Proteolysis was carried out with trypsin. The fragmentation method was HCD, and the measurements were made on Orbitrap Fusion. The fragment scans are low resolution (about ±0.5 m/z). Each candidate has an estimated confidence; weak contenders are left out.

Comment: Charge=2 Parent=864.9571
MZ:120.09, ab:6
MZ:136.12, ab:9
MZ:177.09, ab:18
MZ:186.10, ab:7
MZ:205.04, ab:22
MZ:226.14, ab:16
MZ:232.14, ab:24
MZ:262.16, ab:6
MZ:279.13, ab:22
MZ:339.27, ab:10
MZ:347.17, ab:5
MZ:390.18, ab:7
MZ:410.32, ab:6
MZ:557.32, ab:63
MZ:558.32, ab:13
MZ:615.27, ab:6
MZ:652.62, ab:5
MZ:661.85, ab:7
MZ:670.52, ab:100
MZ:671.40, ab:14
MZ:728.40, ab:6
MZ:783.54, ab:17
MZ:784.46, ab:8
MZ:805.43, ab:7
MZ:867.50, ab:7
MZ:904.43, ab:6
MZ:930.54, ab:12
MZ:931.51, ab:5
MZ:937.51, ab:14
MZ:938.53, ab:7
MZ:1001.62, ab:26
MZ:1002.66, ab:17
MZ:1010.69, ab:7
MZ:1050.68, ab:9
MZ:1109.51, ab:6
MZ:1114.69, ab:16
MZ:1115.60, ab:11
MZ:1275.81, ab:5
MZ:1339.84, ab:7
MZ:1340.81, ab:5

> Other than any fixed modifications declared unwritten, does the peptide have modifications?
Yes. The peptide carries the following: oxidation on M9.

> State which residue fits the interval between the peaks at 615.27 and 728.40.
The gap amounts to 113.13; the matching residue is leucine or isoleucine (L/I) at residue mass 113.08.

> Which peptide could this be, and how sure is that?
GFGQPQLAM[Oxidation]ILPLDGR
Certainty: confident

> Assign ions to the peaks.
| m/z | ion |
|---|---|
| 232.14 | y2 |
| 347.17 | y3 |
| 557.32 | y5 |
| 783.54 | y7 |
| 930.54 | y8 |
| 1001.62 | y9 |
| 1114.69 | y10 |
| 1339.84 | y12 |
| 205.04 | b2 |
| 262.16 | b3 |
| 390.18 | b4 |
| 615.27 | b6 |
| 728.40 | b7 |
| 177.09 | a2 |
| 670.52 | y6 or y12++ |
| 120.09 | immonium F |
| 558.32 | y5 iso1 |
| 784.46 | y7 iso1 |
| 931.51 | y8 iso1 |
| 1002.66 | y9 iso1 |
| 1115.60 | y10 iso1 |
| 1340.81 | y12 iso1 |

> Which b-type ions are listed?
b2, b3, b4, b6 and b7.

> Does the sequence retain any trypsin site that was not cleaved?
None were missed.

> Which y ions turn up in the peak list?
y2, y3, y5, y7, y8, y9, y10 and y12.